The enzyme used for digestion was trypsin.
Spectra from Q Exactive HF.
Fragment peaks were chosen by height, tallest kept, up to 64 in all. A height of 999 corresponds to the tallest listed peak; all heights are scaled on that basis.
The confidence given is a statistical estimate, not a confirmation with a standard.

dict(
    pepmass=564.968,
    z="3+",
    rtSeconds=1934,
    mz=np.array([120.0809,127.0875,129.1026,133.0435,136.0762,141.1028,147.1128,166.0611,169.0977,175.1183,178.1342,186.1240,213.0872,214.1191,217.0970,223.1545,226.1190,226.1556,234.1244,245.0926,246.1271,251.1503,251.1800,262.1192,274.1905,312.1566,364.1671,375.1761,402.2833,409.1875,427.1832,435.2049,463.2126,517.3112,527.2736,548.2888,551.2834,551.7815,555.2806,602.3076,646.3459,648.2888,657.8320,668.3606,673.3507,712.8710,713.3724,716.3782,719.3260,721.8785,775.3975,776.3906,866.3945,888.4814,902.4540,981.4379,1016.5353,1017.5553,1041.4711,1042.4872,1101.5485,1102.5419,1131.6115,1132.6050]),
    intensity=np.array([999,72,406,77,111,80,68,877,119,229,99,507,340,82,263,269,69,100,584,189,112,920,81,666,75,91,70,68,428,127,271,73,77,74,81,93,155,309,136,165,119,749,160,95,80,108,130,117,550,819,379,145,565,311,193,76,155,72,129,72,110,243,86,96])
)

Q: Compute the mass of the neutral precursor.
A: 1691.882 Da = 3 × (m/z − 1.00728).

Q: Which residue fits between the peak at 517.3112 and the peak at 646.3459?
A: The interval measures 129.0347 and matches glutamate (E), residue mass 129.0426.

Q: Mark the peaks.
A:
y1-18	129.1026
y1	147.1128
a2	223.1545
b2	251.1503
int. PDV	312.1566
y3	402.2833
int. PDVD	427.1832
y4	517.3112
y13^3	527.2736
int. PDVDK	555.2806
y5	646.3459
int. PDVDKL	668.3606
y11^2	673.3507
y12-18^2	712.8710
y12-17^2	713.3724
y12^2	721.8785
y6	775.3975
y7	888.4814
y9	1131.6115
y9 M+1	1132.6050

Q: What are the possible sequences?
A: IHPDVDKLEEDVRK
Confidence: almost certain, 99%